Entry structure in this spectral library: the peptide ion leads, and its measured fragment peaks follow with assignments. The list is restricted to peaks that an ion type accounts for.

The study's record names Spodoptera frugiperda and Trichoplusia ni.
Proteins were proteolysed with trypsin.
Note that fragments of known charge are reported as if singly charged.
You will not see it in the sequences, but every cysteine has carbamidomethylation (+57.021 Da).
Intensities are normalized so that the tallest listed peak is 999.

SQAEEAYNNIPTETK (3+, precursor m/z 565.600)
[129.102, 30] <y1-H2O>
[136.076, 165] <imm Y>
[147.113, 42] <y1>
[201.087, 37] <internal AE>
[216.098, 124] <b2>
[229.093, 33] <internal NN>
[235.107, 13] <internal AY>
[248.160, 102] <y2>
[278.113, 37] <internal YN>
[287.136, 49] <b3>
[310.139, 41] <internal PTE-H2O>
[312.121, 21] <internal AEE-H2O>
[328.151, 50] <internal PTE>
[330.130, 40] <internal AEE>
[359.191, 56] <y3-H2O>
[377.203, 45] <y3>
[401.167, 26] <internal AEEA>
[416.178, 36] <b4>
[429.195, 51] <internal PTET>
[460.239, 11] <y4-H2O>
[478.253, 82] <y4>
[545.220, 37] <b5>
[557.297, 83] <y5-H2O>
[575.304, 999] <y5>
[598.251, 40] <b6-H2O>
[616.258, 96] <b6>
[688.391, 57] <y6>
[779.321, 51] <b7>
[802.427, 52] <y7>
[893.370, 42] <b8>
[899.447, 47] <y8-NH3>
[916.475, 40] <y8>
[990.382, 58] <b9-NH3>
[1007.404, 71] <b9>
Chance of being right: 99%

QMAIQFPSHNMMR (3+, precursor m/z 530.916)
[120.081, 90] <imm F>
[157.134, 76] <internal AI-CO>
[175.119, 65] <y1>
[185.128, 28] <internal AI>
[232.112, 44] <a2>
[242.095, 26] <b2-H2O>
[242.150, 47] <internal IQ>
[313.187, 82] <internal AIQ>
[314.117, 31] <b3-NH3>
[388.170, 39] <y6^2>
[426.215, 49] <b4-H2O>
[551.243, 115] <y4>
[554.276, 114] <b5-H2O>
[565.258, 69] <y9-H2O^2>
[574.257, 16] <y9^2>
[666.324, 46] <y11^2>
[688.301, 84] <y5>
[701.341, 56] <b6-H2O>
[775.333, 154] <y6>
[854.377, 26] <y7-H2O>
[872.387, 999] <y7>
[1019.454, 331] <y8>
[1130.491, 292] <y9-NH3>
[1147.512, 74] <y9>
Chance of being right: 99%

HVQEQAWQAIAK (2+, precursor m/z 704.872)
[129.103, 95] <y1-H2O>
[130.086, 58] <y1-NH3>
[147.113, 141] <y1>
[159.092, 106] <imm W>
[185.128, 48] <internal AI>
[209.140, 633] <a2>
[218.151, 247] <y2>
[237.135, 528] <b2>
[315.146, 55] <internal WQ>
[331.234, 95] <y3>
[347.182, 189] <b3-H2O>
[402.273, 133] <y4>
[494.236, 108] <b4>
[504.244, 56] <b8^2>
[530.333, 70] <y5>
[539.757, 164] <b9^2>
[622.298, 112] <b5>
[693.332, 435] <b6>
[716.417, 79] <y6>
[787.452, 61] <y7>
[879.414, 360] <b7>
[915.505, 54] <y8>
[1007.471, 190] <b8>
[1044.551, 184] <y9>
[1078.506, 449] <b9>
[1155.588, 183] <y10-NH3>
[1172.610, 587] <y10>
[1191.610, 130] <b10>
[1262.639, 50] <b11>
[1271.667, 131] <y11>
[1408.736, 999] <p>
Chance of being right: 99%

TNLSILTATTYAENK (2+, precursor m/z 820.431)
[129.102, 87] <y1-H2O>
[147.112, 32] <y1>
[173.129, 33] <internal LS-CO>
[188.103, 34] <a2>
[199.072, 100] <b2-NH3>
[201.123, 102] <internal LS>
[215.140, 31] <internal LT>
[216.098, 995] <b2>
[261.157, 158] <y2>
[312.154, 69] <b3-NH3>
[329.182, 288] <b3>
[390.200, 99] <y3>
[398.203, 552] <b4-H2O>
[416.212, 210] <b4>
[461.234, 263] <y4>
[511.287, 204] <b5-H2O>
[624.293, 232] <y5>
[704.368, 29] <y13-NH3^2>
[725.346, 229] <y6>
[826.397, 391] <y7>
[897.434, 457] <y8>
[980.455, 32] <y9-H2O>
[981.454, 44] <y9-NH3>
[998.477, 891] <y9>
[1093.559, 29] <y10-H2O>
[1111.564, 999] <y10>
[1224.652, 314] <y11>
[1311.683, 479] <y12>
[1424.750, 39] <y13>
Chance of being right: 99%